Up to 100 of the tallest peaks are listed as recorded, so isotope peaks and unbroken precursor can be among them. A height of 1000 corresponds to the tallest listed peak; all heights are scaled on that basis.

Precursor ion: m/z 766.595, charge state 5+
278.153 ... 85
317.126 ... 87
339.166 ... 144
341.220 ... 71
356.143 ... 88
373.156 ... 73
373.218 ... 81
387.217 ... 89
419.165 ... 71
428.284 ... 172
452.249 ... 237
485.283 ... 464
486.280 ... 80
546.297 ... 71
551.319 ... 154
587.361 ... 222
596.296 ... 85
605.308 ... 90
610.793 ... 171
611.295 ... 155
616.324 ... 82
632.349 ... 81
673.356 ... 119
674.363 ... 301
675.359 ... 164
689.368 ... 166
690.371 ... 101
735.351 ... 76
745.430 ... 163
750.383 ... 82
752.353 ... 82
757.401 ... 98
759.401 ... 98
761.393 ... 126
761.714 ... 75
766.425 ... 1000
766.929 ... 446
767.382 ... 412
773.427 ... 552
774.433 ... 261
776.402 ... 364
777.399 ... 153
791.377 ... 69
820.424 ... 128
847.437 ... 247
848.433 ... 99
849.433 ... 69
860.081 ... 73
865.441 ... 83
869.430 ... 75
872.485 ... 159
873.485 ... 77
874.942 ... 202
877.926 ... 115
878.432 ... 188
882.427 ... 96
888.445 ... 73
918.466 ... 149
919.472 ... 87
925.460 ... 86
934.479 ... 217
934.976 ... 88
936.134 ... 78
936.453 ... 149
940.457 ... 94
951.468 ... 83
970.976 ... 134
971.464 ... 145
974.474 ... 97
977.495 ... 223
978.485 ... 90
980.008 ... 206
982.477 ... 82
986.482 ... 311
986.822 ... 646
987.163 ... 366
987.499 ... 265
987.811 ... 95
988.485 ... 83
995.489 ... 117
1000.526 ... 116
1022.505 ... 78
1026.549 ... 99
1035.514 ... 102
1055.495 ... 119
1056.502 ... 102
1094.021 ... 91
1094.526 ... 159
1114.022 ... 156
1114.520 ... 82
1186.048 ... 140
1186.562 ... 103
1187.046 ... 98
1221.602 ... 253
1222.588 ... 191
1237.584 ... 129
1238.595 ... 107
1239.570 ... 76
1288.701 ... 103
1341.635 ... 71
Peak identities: 278.153 is y2, 587.361 is y5, 759.401 is y7, 888.445 is y8, 1094.021 is y19^2, 986.482 is y26^3, 546.297 is b4, 674.363 is b5, 773.427 is b6, 387.217 is b6^2, 872.485 is b7, 485.283 is b8^2, 882.427 is y16-NH3^2, 745.430 is a6, 774.433 is b6 iso1, 873.485 is b7 iso1, 986.822 is y26^3 iso1, 987.163 is y26^3 iso2, 987.499 is y26^3 iso3, 1094.526 is y19^2 iso1
Call: FRLEQVVPAFQDLVYGWNRHEVASVEGDPVIMK (0.90)
Modifications: none | Chemical formula: C175H266N46O49S | Cleavages seen: 10 of 32 | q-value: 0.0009 | Taxon: Homo sapiens | Neutral mass: 3827.939 Da | Order not fixed by the main ion series: F1-E4, A9-V14, Y15-V25, G27-D28, P29-I31, M32-K33

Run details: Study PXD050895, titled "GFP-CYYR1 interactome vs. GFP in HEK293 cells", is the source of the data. The material is from Homo sapiens. GFP-Trap pull-down from transfected HEK293 lysates, on-bead trypsin/LysC digestion, C18 StageTip desalting; nanoLC (50 cm C18, 91 min gradient) on Q Exactive HF-X, data-dependent top-20 HCD, label-free quantification. Sample details: strain: HEK293; material: cell lysate; extract: GFP-Trap affinity pull-down. Enzyme: trypsin. Spectra from Q Exactive HF-X, fragmentation method HCD.